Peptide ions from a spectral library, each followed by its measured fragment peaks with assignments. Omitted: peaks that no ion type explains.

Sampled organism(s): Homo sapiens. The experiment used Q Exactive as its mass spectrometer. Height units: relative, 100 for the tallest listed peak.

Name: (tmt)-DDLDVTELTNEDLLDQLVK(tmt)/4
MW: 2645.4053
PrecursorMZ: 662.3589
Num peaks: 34
101.071 9 immonium Q
102.055 20 immonium E
183.113 9 internal VT-H2O
197.129 7 internal LT-H2O
201.124 8 internal VT
203.103 2 internal TE-CO
213.087 9 internal TE-H2O
215.139 3 internal LT
216.098 5 internal TN
226.083 7 internal NE-H2O
227.066 2 internal ED-H2O
229.119 9 internal DL
230.171 21 cleaved tag
231.098 7 internal TE
244.093 17 internal NE
245.077 2 internal ED
345.140 2 internal TNE
357.176 4 internal LDQ
359.120 7 internal NED
359.250 2 y1-NH3
376.276 100 y1
460.168 4 internal TNED
460.223 6 b2
475.345 79 y2
573.309 6 b3
588.429 20 y3
688.336 35 b4
699.461 4 y4-NH3
716.490 2 y4
787.404 18 b5
831.515 6 y5
870.442 7 b6-H2O
888.452 2 b6
1017.499 8 b7
Confidence in the match: 0.99